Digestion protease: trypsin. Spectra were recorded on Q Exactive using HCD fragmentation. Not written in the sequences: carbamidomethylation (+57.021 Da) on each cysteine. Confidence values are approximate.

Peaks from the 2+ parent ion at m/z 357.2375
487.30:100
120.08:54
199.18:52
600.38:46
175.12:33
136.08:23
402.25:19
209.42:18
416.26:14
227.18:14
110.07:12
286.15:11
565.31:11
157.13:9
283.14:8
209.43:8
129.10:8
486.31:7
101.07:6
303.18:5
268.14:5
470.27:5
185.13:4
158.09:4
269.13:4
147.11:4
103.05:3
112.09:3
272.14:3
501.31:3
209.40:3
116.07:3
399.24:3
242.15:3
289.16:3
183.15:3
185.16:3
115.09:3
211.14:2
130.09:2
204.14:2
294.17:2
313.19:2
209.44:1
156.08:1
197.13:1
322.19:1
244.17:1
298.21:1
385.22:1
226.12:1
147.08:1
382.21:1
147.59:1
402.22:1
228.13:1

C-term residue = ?
R, that is, arginine.

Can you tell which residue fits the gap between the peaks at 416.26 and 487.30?
Delta = 71.04; match: alanine (A) (residue mass 71.04).

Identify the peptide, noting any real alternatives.
LLALAGR (fairly confident)

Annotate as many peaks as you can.
112.09 → imm R-17
157.13 → internal LA-28
158.09 → y1-17
175.12 → y1
185.13 → internal LA
199.18 → a2
227.18 → b2
242.15 → internal LAG
286.15 → y3-17
298.21 → b3
303.18 → y3
313.19 → internal ALAG
399.24 → y4-17
416.26 → y4
470.27 → y5-17
487.30 → y5
600.38 → y6

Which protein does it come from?
Alpha-galactosidase (A0A1I8ILI3), residues 2934 to 2940 (not unique: other genes encoding it, 15).

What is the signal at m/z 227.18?
The m/z 227.18 peak is b2, meaning the first 2 residues (LL), charge 1+.

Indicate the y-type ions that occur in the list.
y1, y3, y4, y5 and y6.

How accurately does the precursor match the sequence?
With a calculated m/z of 357.2371, the error comes to +1.2 ppm.